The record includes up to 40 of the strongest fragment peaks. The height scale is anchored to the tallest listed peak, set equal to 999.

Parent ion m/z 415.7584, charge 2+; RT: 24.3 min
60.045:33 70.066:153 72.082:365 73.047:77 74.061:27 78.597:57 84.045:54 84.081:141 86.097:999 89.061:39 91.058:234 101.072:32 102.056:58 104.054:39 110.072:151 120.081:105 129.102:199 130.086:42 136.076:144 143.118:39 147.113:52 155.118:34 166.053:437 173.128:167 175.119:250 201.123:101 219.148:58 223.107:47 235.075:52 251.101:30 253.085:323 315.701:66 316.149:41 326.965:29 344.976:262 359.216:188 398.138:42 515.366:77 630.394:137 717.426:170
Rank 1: LSDVLKR (probable, 90%)
Mods: none | Calculated monoisotopic mass: 829.5022 Da | Error: +0.1 ppm | Share of listed intensity explained: 49% | Bonds covered: 4 of 6 | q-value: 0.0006 | Species: Homo sapiens | Observed mass: 829.502 Da | Order not fixed by the main ion series: V4-K6
Ions assigned:
y1 175.119
y4 515.366
y5 630.394
y5²⁺ 315.701
y6 717.426
y6²⁺ 359.216
b2 201.123
b3 316.149
a2 173.128
imm(S) 60.045
imm(V) 72.082
imm(K-NH3) 84.081
imm(L/I) 86.097

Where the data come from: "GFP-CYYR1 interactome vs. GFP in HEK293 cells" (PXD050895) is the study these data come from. The analysed material came from Homo sapiens. The protease used was trypsin. Acquisition details: instrument Q Exactive HF-X, fragmentation HCD.